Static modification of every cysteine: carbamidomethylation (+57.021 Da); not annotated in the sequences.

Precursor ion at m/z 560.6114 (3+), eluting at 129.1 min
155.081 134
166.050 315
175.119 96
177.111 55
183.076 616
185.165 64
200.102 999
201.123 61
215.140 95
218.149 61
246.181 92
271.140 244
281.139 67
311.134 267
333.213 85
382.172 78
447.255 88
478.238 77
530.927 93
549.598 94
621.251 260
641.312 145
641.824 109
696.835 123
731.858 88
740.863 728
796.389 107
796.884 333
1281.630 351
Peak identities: 246.181 = y2; 333.213 = y3; 447.255 = y4; 1281.630 = y11; 641.312 = y11 2+; 740.863 = y13 2+; 200.102 = b2; 271.140 = b3; 621.251 = b6; 696.835 = y12-NH3 2+; 731.858 = y13-H2O 2+; 796.389 = y14-NH3 2+; 183.076 = b2-NH3; 382.172 = b4-NH3
Assignment: AQAQAEIEQELNSVK plus a sodium ion in place of a proton (+21.982 Da), site not determined
Reliability: probable
Protein match: ATP synthase subunit b (atpF, Q9HT16)
Taxon: Pseudomonas aeruginosa
Observed mass: 1678.812 Da

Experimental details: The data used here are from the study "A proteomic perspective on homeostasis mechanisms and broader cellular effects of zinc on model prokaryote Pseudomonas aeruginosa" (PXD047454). Source species: Pseudomonas aeruginosa PAO1. Sample details: material: cells; medium: M9 minimal medium; time: 16 h (mid-log phase). Proteins were digested with trypsin. The instrument in this experiment was Q Exactive.